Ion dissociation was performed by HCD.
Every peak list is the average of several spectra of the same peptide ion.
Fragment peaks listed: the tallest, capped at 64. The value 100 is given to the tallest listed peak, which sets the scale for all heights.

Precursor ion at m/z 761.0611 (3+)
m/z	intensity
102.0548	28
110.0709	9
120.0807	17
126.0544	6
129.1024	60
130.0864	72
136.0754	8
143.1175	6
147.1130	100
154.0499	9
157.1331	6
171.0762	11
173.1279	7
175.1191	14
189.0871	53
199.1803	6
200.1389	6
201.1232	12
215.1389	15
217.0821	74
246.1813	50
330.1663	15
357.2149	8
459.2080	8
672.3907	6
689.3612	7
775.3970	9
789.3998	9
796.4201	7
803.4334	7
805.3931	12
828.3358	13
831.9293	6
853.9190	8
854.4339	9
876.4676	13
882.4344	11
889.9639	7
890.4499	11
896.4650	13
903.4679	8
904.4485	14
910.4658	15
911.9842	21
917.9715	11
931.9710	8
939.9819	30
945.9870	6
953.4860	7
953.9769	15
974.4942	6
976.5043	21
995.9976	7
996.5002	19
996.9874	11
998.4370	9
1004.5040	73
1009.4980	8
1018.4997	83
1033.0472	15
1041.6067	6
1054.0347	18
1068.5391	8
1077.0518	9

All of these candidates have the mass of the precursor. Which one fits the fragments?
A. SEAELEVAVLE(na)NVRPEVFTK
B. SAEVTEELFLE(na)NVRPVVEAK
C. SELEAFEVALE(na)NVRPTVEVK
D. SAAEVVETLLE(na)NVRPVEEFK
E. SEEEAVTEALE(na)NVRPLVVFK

Pick C, SELEAFEVALE(na)NVRPTVEVK.

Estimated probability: 0.99
Fragment matches: 147.11 = y1, 246.18 = y2, 672.39 = y6, 1041.61 = y9, 876.47 = y15^2, 911.98 = y16^2, 976.50 = y17^2, 1033.05 = y18^2, 217.08 = b2, 330.17 = b3, 459.21 = b4, 805.39 = b14^2, 853.92 = b15^2, 904.45 = b16^2, 953.98 = b17^2, 1018.50 = b18^2, 129.10 = y1-H2O, 130.09 = y1-NH3, 357.21 = y3-H2O, 903.47 = y16-NH3^2, 1009.50 = b18-H2O^2, 189.09 = a2, 173.13 = int TV-CO, 201.12 = int TV, 102.05 = E immonium, 120.08 = F immonium, 854.43 = b15^2 13C